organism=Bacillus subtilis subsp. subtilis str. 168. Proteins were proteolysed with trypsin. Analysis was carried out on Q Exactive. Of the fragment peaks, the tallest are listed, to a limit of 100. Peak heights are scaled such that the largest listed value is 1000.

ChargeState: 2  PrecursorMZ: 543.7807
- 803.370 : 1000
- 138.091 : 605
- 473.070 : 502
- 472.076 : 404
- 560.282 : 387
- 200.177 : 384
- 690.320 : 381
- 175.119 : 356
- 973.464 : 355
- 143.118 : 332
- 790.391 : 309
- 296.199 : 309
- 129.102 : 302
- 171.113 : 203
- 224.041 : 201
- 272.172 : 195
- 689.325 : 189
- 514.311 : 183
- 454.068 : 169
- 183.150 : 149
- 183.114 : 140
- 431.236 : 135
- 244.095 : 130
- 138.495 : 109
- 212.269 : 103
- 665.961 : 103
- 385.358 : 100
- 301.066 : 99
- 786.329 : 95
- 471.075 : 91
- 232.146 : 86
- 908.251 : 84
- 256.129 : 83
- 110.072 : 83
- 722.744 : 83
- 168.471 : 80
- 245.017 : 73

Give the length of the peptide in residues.
Peptide length = 9 residues.

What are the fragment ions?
{"y1": 175.119, "y3": 431.236, "y4": 560.282, "y5": 689.325, "y6": 803.370, "y8": 973.464, "b2": 171.113, "y6-NH3": 786.329, "a2": 143.118}

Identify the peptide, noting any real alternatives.
#1 LGINEEQQR, 0.99

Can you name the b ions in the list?
b2.